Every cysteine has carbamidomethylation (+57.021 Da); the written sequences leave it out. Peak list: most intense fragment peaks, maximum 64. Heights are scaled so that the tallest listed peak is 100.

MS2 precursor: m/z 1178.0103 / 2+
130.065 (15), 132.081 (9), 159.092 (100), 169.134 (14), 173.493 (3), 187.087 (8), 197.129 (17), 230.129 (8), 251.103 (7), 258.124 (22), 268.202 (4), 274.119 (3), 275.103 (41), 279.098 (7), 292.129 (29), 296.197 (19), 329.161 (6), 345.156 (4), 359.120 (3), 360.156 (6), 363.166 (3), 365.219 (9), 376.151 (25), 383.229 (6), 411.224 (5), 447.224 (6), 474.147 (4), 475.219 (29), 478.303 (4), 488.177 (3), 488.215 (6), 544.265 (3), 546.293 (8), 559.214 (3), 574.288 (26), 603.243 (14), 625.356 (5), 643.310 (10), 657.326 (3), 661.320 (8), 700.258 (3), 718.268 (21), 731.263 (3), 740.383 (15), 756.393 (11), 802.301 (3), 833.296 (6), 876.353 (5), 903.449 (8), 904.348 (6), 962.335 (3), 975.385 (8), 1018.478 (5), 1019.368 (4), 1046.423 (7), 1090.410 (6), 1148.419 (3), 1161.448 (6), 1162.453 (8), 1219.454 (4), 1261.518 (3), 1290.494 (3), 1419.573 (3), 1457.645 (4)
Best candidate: DYPVVSIEDPFDQDDWAAWS
Est. probability: 90%
Mods: none | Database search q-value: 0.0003 | Protein match: Gamma-enolase (ENO2, P09104) | Protein positions: 286-305 | Order not shown by the fragments: D1-Y2, I7-E8, P10-A17, W19-S20
Peak assignments:
130.065 15 ?
132.081 9 ?
159.092 100 immonium W
169.134 14 internal PV-28
173.493 3 ?
187.087 8 ?
197.129 17 internal PV
230.129 8 internal WA-28
251.103 7 a(2)
258.124 22 internal WA
268.202 4 ?
274.119 3 y(2)-18
275.103 41 ?
279.098 7 b(2)
292.129 29 y(2)
296.197 19 internal PVV
329.161 6 internal WAA
345.156 4 y(3)-18
359.120 3 internal DQD
360.156 6 internal DPF
363.166 3 y(3)
365.219 9 ?
376.151 25 b(3)
383.229 6 internal PVVS
411.224 5 ?
447.224 6 a(4)
474.147 4 internal DQDD
475.219 29 b(4)
478.303 4 ?
488.177 3 internal DDWA
488.215 6 internal PFDQ
544.265 3 ?
546.293 8 a(5)
559.214 3 ?
574.288 26 b(5)
603.243 14 internal PFDQD
625.356 5 internal PVVSIE
643.310 10 b(6)-18
657.326 3 ?
661.320 8 b(6)
700.258 3 ?
718.268 21 internal PFDQDD
731.263 3 ?
740.383 15 ?
756.393 11 b(7)-18
802.301 3 ?
833.296 6 ?
876.353 5 ?
903.449 8 b(8)
904.348 6 ?
962.335 3 ?
975.385 8 ?
1018.478 5 b(9)
1019.368 4 ?
1046.423 7 ?
1090.410 6 ?
1148.419 3 ?
1161.448 6 ?
1162.453 8 ?
1219.454 4 ?
1261.518 3 ?
1290.494 3 ?
1419.573 3 ?
1457.645 4 ?

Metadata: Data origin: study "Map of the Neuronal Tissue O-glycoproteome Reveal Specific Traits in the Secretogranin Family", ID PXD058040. Species of origin: Homo sapiens. Experimental condition: strain: SH-SY5Y; material: conditioned culture medium (secretome); genotype: wild type; medium: serum-free RPMI. Peptides were produced with trypsin as the protease. Instrument: Orbitrap Fusion, HCD.